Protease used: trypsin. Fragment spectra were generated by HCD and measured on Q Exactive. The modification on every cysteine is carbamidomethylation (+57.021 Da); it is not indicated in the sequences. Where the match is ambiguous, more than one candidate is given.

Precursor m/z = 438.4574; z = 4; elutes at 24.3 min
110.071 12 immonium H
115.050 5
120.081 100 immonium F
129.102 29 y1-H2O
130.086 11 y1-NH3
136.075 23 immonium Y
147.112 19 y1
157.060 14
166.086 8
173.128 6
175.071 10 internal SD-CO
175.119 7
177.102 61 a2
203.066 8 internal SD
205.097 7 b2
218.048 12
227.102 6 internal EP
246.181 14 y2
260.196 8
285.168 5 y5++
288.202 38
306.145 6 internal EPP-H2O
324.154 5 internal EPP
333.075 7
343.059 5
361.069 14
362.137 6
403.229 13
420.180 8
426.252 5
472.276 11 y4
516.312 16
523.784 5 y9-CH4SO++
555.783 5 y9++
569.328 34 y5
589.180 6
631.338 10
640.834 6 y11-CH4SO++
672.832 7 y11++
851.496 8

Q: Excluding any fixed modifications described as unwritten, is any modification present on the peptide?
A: Yes, list oxidation on M8.

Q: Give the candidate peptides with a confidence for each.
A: GFSDYAHM(ox)KEPPEVK
P(correct): 0.99